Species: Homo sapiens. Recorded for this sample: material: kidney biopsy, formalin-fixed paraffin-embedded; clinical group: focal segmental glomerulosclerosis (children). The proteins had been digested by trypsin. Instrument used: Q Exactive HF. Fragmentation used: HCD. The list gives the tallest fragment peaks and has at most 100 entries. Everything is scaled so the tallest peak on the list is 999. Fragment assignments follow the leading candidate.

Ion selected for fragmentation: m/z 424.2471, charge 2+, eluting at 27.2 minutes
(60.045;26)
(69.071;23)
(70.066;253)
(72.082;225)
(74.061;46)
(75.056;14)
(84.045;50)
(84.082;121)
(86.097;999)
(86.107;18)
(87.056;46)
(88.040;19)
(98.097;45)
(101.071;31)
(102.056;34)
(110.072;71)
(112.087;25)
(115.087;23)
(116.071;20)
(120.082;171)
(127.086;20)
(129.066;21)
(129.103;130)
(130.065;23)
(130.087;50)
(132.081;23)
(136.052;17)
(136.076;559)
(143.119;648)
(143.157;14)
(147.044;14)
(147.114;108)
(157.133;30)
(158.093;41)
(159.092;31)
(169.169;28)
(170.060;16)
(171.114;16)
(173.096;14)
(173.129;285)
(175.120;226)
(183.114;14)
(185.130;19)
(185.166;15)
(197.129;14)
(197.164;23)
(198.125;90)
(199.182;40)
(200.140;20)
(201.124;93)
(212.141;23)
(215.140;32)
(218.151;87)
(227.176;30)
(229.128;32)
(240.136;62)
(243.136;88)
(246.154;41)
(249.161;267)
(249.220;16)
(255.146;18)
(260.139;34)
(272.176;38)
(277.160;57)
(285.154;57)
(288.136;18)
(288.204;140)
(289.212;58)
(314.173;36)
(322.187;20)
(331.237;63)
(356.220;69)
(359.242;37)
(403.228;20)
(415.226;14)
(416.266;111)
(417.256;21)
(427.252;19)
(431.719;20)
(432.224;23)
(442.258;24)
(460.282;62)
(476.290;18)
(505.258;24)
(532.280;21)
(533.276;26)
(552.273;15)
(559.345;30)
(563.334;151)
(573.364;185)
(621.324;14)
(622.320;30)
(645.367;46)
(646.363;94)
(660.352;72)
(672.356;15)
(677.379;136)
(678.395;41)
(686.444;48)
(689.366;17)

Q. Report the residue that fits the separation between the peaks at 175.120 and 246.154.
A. The gap comes to 71.034. The residue that fits is alanine (A), residue mass 71.037.

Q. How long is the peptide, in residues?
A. It has 7 residues.

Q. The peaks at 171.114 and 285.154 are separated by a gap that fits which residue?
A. That is a gap of 114.040, so it matches asparagine (N) (residue mass 114.043).

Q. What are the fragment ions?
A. 175.120 -> y1, 246.154 -> y2, 359.242 -> y3, 416.266 -> y4, 563.334 -> y5, 677.379 -> y6, 171.114 -> b1, 285.154 -> b2, 432.224 -> b3, 158.093 -> y1-NH3, 229.128 -> y2-NH3, 660.352 -> y6-NH3, 143.119 -> a1, 86.097 -> imm L/I, 87.056 -> imm N, 112.087 -> imm R-NH3, 120.082 -> imm F

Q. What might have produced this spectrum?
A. [+57.0215]-LNFGLAR
P(correct): 90%

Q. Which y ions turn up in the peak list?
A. y1, y2, y3, y4, y5 and y6.